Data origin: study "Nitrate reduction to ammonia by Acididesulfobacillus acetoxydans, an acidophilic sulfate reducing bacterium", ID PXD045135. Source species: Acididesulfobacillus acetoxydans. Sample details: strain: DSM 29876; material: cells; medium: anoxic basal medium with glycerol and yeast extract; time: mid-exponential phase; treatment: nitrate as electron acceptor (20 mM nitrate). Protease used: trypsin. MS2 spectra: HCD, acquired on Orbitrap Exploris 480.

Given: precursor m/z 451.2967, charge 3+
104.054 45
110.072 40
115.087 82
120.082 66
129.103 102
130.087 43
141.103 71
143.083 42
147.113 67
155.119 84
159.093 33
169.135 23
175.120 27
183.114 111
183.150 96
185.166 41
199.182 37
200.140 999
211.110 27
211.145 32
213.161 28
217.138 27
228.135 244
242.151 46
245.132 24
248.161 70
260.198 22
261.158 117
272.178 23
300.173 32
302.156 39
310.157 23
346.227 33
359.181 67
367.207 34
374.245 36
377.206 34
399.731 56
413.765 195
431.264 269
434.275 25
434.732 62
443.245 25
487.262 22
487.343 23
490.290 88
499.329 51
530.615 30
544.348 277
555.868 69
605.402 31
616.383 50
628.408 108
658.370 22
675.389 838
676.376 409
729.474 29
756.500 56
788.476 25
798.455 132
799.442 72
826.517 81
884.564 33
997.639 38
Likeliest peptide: AAVLLQKPLASLK [high, 90%]
Formula: C63H114N16O16
Monoisotopic mass: 1350.8599 Da
Precursor mass error: +6.2 ppm
Share of listed intensity explained: 13%
Cleavages seen: 8 of 12
Source protein: Acetate kinase (ackA, A0A8S0Y446)
Interpreted peaks: 115.09 a2, 129.10 y1-H2O, 130.09 y1-NH3, 143.08 b2, 147.11 y1, 242.15 b3, 260.20 y2, 434.28 y8-NH3 2+, 499.33 y9 2+, 555.87 y10 2+, 605.40 y11 2+, 628.41 y6, 756.50 y7, 884.56 y8, 997.64 y9
Probable co-eluting peptide: NIMIGLGGK [z=2] - 228.14 b2, 261.16 y3, 374.25 y4, 431.26 y5, 544.35 y6, 675.39 y7, 788.48 y8